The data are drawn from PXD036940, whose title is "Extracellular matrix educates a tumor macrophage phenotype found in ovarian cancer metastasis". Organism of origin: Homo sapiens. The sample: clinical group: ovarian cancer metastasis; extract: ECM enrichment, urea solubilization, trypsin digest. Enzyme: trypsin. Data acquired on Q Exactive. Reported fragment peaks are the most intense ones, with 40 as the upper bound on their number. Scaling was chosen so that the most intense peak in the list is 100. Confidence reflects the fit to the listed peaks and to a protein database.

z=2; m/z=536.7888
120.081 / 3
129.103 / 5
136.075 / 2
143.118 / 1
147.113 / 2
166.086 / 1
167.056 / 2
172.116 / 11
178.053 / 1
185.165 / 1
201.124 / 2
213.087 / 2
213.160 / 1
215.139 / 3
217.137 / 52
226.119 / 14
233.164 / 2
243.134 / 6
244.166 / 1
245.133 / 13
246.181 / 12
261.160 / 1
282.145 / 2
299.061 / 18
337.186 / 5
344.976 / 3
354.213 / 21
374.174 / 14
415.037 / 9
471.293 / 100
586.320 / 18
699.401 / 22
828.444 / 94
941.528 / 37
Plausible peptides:
1) MLEIDPQKV	confident, 99%
Elemental formula: C47H81N11O15S
Matched intensity: 85%
Bonds covered: 6 of 8
From protein: Acetyl-CoA acetyltransferase, mitochondrial (ACAT1, P24752)
Organism: Homo sapiens
Precursor neutral mass: 1071.563 Da
Ions assigned: 213.09 (int. DP); 215.14 (int. LE-CO); 217.14 (a2); 226.12 (int. PQ); 243.13 (int. LE); 245.13 (b2); 246.18 (y2); 354.21 (int. PQK); 374.17 (b3); 471.29 (y4); 586.32 (y5); 699.40 (y6); 828.44 (y7); 941.53 (y8)